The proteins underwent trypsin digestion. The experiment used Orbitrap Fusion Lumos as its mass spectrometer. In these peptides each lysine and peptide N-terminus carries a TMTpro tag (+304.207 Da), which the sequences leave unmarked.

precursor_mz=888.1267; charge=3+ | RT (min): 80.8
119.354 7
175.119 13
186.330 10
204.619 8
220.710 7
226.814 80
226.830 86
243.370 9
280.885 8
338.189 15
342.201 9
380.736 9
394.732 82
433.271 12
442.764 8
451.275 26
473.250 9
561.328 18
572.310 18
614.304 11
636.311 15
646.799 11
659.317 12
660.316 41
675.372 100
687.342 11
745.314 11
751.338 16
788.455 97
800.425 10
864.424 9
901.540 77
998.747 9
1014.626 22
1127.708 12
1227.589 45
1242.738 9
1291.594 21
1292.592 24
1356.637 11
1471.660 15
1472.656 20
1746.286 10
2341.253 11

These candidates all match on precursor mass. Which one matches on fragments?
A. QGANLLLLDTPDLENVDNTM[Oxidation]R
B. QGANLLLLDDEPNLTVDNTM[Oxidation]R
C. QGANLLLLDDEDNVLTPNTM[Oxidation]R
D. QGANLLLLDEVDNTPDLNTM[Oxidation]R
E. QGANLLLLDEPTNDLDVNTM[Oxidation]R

Option: E; peptide: QGANLLLLDEPTNDLDVNTM[Oxidation]R. The counts of b and y ions that match are 11 for A, 11 for B, 10 for C, 11 for D and 13 for E.

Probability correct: 99%
Identified fragments: [(675.372, "b4"), (788.455, "b5"), (901.540, "b6"), (1227.589, "y11-CH4SO"), (1292.592, "y11 13C"), (1014.626, "b7"), (1291.594, "y11"), (1472.656, "y13-CH4SO 13C"), (572.310, "y5-CH4SO"), (561.328, "b3"), (751.338, "y6"), (636.311, "y5"), (1471.660, "y13-CH4SO"), (175.119, "y1"), (433.271, "b1"), (1127.708, "b8"), (1356.637, "y12-CH4SO"), (687.342, "y6-CH4SO"), (800.425, "y7-CH4SO"), (864.424, "y7"), (1242.738, "b9"), (342.201, "LLD internal")]